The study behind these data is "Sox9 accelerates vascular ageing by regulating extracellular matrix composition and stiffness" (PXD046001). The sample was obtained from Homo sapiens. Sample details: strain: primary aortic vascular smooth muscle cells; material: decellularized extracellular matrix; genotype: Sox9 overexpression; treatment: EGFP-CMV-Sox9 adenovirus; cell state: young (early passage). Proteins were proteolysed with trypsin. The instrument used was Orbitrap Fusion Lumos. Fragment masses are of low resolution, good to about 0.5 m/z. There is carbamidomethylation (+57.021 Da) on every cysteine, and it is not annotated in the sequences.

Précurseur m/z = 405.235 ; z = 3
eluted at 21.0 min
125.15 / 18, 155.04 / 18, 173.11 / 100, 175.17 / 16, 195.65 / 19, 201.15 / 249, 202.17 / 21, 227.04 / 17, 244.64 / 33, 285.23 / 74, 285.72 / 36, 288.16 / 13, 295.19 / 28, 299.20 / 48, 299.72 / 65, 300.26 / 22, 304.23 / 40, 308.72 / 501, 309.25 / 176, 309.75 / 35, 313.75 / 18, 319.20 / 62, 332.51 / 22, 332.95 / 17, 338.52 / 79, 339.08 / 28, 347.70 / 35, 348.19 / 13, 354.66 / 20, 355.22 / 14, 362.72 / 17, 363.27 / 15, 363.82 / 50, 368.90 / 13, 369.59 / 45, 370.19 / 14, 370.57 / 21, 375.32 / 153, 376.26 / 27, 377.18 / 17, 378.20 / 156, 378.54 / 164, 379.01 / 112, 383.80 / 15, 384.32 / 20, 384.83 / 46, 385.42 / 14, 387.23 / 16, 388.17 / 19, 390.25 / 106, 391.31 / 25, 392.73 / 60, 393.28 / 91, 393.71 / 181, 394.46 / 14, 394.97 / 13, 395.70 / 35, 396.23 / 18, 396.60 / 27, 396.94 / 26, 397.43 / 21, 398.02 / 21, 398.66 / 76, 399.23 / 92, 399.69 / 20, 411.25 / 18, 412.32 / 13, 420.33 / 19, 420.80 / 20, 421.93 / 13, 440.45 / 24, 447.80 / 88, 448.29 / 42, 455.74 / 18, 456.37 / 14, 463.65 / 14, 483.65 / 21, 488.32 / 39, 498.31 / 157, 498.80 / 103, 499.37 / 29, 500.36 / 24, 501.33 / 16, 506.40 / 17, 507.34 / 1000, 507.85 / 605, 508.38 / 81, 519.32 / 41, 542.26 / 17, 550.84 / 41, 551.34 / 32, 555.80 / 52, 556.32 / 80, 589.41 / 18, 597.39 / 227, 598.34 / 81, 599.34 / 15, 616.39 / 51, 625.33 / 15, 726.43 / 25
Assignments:
488.32,y4+
295.19,y5++ +T
507.34,y9++
550.84,y10++ +S
201.15,b2+ +IS
726.43,b7+
498.31,y9-H2O++
173.11,a2+
Match: ISHSSLTSLLR
Estimated confidence: 80%
Also possible: LGIGGAQELSLR - 5%; none of these - 15%
More than one sequence is compatible with the scan.
Measured neutral mass: 1212.683 Da